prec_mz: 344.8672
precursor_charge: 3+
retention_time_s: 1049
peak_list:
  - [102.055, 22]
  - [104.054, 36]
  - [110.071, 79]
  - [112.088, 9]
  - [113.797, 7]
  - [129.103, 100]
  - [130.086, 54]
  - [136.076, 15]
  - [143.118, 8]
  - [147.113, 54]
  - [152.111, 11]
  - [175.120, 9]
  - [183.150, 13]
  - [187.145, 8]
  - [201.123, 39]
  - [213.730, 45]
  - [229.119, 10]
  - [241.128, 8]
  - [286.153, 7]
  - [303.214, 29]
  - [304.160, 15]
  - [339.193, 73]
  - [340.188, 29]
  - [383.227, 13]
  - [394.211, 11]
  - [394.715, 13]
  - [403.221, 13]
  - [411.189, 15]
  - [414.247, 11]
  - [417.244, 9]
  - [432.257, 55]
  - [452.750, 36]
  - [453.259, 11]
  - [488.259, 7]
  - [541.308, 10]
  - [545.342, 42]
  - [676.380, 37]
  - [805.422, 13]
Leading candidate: KVEMLERK [0.99]
PTMs: none; Calculated monoisotopic mass: 1031.5798 Da; Error: +0.0 ppm; Bond coverage: 7 of 7; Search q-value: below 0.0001; Protein: IQ motif and SEC7 domain-containing protein 2 (Iqsec2, Q5DU25); Location: 323-330; Organism: Mus musculus; Order taken from the database: none
Fragment ions:
129.103	y1-H2O+
339.193	precursor-NH3+++
432.257	y3+
147.113	y1+
130.086	y1-NH3+
545.342	y4+
201.123	int VE-CO
676.380	y5+
452.750	y7++
104.054	imm(M)
340.188	b3-NH3+
303.214	y2+
102.055	imm(E)
805.422	y6+
403.221	y6++
414.247	y3-H2O+
394.211	y6-H2O++
152.111	y2++
229.119	int VE
112.088	imm(R-NH3)
488.259	b4+
286.153	int ER

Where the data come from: The biological source of the sample is Mus musculus. Cleavage enzyme: trypsin. Recorded with HCD fragmentation (instrument: Q Exactive HF).